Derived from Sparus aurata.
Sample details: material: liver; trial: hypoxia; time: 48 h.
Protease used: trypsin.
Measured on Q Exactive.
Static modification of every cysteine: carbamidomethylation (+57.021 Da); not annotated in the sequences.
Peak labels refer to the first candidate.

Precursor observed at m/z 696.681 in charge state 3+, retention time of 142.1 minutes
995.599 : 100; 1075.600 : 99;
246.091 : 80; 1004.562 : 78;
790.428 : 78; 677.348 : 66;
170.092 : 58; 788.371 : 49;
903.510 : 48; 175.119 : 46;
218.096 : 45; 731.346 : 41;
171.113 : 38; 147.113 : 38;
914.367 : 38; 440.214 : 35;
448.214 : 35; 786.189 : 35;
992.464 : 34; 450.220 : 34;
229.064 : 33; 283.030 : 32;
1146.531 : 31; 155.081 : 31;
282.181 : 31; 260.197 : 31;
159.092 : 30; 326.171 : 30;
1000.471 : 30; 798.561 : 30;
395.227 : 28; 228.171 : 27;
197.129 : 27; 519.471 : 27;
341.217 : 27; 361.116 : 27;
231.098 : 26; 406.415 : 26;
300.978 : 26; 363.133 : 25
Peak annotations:
1075.600: y10
246.091: b2
1004.562: y9
790.428: y7
677.348: y6
903.510: y8
218.096: a2
171.113: int. VA
147.113: y1
914.367: b8
440.214: int. DPLN
450.220: y4
229.064: b2-NH3
326.171: int. DPL
341.217: int. LLN
361.116: b3
Top hit: NMDPLNDNVATLLNLSTDK 99%
Modifications: none | Monoisotopic mass: 2087.0205 Da | Matched intensity: 48% | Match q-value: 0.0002 | From protein: Myosin-9 (MYH9, A0A671YF00) | Position in protein: 584-602 | Species: Sparus aurata | Measured neutral mass: 2087.021 Da